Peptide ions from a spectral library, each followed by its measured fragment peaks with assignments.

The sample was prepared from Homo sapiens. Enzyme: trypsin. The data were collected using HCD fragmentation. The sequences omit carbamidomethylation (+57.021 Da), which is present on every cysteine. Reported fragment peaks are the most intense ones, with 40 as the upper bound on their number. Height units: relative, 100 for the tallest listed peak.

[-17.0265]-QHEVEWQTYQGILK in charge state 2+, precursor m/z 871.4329
101.071, int 14 "immonium Q"
110.071, int 18 "immonium H"
120.081, int 27
129.102, int 19 "y1-H2O"
130.086, int 10 "y1-NH3"
133.043, int 7
136.076, int 36 "immonium Y"
137.116, int 8
147.113, int 21 "y1"
159.092, int 12 "immonium W"
173.128, int 7
175.119, int 11
185.128, int 10
199.180, int 8
201.123, int 14
212.103, int 7
221.103, int 27 "a2"
228.134, int 8
242.157, int 8
249.098, int 80 "b2"
254.150, int 8
260.197, int 15 "y2"
274.120, int 15
325.187, int 7
350.146, int 13 "a3"
378.140, int 100 "b3"
430.302, int 13 "y4"
449.215, int 22 "a4"
477.209, int 36 "b4"
541.336, int 8 "y5-NH3"
558.363, int 7 "y5"
606.251, int 38 "b5"
721.432, int 8
792.315, int 7
822.477, int 14 "y7"
887.456, int 9
933.510, int 7 "y8-NH3"
950.538, int 8 "y8"
1136.612, int 15 "y9"
1265.650, int 15 "y10"
Reliability: near certain

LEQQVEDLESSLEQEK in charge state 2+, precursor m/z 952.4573
101.071, int 56 "immonium Q"
146.092, int 17
147.113, int 24 "y1"
215.139, int 35 "a2"
240.097, int 41 "int(EQ-H2O)"
243.133, int 49 "b2"
257.124, int 66 "int(QQ)"
258.108, int 16 "int(EQ)"
258.144, int 14 "y2-H2O"
276.155, int 20 "y2"
339.166, int 30
368.156, int 18 "int(EQQ-H2O)"
371.192, int 55 "b3"
386.166, int 14 "int(EQQ)"
387.187, int 15 "y3-NH3"
388.218, int 27
404.214, int 22 "y3"
467.224, int 14
485.235, int 14 "int(EQQV)"
499.250, int 51 "b4"
533.256, int 30 "y4"
560.339, int 21
598.319, int 38 "b5"
646.340, int 14 "y5"
675.366, int 15
676.368, int 21
733.371, int 26 "y6"
786.275, int 13
820.403, int 66 "y7"
822.390, int 27 "y14-H2O++"
887.518, int 32
934.405, int 16
949.445, int 55 "y8"
975.460, int 19
1062.528, int 34 "y9"
1177.556, int 51 "y10"
1288.592, int 13 "y11-H2O"
1306.599, int 100 "y11"
1405.667, int 47 "y12"
1533.726, int 15 "y13"
Reliability: near certain